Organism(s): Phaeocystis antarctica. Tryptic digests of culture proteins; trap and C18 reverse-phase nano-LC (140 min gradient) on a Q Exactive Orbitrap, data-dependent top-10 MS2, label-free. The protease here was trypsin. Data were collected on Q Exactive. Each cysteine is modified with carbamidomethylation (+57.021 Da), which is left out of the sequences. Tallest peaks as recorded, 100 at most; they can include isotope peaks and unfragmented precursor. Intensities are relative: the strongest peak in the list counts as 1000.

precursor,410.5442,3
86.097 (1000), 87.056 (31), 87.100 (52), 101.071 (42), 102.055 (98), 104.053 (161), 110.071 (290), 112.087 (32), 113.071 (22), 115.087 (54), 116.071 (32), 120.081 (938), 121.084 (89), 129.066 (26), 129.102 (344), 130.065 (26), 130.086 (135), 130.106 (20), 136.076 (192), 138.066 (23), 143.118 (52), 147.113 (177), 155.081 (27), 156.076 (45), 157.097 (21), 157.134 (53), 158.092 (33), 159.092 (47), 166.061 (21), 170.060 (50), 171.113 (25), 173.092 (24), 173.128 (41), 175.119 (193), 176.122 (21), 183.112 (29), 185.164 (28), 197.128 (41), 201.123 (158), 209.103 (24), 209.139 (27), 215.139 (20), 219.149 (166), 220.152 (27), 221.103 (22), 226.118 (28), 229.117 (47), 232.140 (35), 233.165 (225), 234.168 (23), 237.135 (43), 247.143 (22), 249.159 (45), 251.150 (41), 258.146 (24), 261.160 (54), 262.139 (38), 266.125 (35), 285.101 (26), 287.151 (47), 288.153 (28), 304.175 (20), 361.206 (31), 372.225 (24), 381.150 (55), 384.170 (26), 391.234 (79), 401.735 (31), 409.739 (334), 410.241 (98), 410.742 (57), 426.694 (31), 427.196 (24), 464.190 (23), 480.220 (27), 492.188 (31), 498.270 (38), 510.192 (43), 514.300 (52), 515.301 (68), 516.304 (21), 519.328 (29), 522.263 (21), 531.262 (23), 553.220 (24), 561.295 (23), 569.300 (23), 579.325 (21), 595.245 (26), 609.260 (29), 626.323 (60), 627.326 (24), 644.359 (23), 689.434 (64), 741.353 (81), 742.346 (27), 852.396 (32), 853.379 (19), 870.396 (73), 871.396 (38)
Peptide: LFVEDGAHVDK
P(correct): 99%
Modifications: none
Calculated monoisotopic mass: 1228.6088 Da
Matched intensity: 62%
Bond coverage: 9 of 10
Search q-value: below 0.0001
Source protein: biotin carboxylase (PANT1444_LOCUS14223, A0A7S0HS30)
Taxon: Phaeocystis antarctica
Peak labels:
- immonium L/I, 86.097
- immonium L/I M+1, 87.100
- int(GA-CO), 101.071
- immonium E, 102.055
- immonium H, 110.071
- immonium F, 120.081
- immonium F M+1, 121.084
- int(GA), 129.066
- y1-H2O, 129.102
- y1-NH3, 130.086
- y1-H2O M+1, 130.106
- y1, 147.113
- int(VE-CO), 201.123
- int(AH), 209.103
- int(HV-CO), 209.139
- int(FV-CO), 219.149
- int(FV-CO) M+1, 220.152
- int(VE), 229.117
- a2, 233.165
- a2 M+1, 234.168
- int(HV), 237.135
- int(FV), 247.143
- b2, 261.160
- y2, 262.139
- int(GAH), 266.125
- y3, 361.206
- int(DGAH), 381.150
- y8-H2O 2+, 426.694
- y8-H2O 2+ M+1, 427.196
- y4, 498.270
- y5, 569.300
- y6, 626.323
- y6 M+1, 627.326
- y7, 741.353
- y8-H2O, 852.396
- y8-NH3, 853.379
- y8, 870.396
- y8 M+1, 871.396